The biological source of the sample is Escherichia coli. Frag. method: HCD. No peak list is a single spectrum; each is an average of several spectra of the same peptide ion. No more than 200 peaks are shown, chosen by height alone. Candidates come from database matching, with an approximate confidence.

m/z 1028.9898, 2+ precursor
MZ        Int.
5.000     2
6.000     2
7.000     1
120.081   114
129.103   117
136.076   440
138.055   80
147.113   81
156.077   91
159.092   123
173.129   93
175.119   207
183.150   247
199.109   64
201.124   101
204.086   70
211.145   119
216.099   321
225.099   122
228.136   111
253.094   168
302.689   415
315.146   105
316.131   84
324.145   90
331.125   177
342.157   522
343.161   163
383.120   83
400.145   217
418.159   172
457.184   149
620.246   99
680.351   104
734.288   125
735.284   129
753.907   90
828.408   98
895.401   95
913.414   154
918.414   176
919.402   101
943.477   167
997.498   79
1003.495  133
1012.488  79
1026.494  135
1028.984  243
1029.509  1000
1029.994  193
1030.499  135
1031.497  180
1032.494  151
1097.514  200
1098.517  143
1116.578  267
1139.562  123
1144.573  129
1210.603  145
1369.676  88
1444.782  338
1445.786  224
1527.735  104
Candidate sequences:
- TNN[Deamidated]SIASSHILALNYDHW: 95%
- TN[Deamidated]NSIASSHILALNYDHW: 5%
Localization is not certain.
Elemental formula: C91H133N25O30
Calculated monoisotopic mass: 2055.9650 Da
Matched intensity: 47%
Bond coverage: 11 of 17
Protein: Nucleoside-specific channel-forming protein Tsx (tsx, P0A927)
Explained peaks under the best match: 342.157 y2 +HW; 457.184 y3 +D; 620.246 y4 +Y; 734.288 y5 +N; 918.414 y7 +AL; 1031.497 y8 +L; 1144.573 y9 +I; 216.099 b2 +TN; 331.125 b3 +N[Deamidated]; 418.159 b4 +S; 913.414 b9; 1026.494 b10 +I; 1139.562 b11 +L; 1210.603 b12 +A; 324.145 y2-H2O; 400.145 b4-H2O; 895.401 b9-H2O; 1028.984 precursor++; 173.129 int. SI-CO; 201.124 int. SI; 225.099 int. SH; 228.136 int. LN; 253.094 int. DH; 136.076 imm. Y; 159.092 imm. W; 343.161 y2 13C; 919.402 y7 13C; 1032.494 y8 13C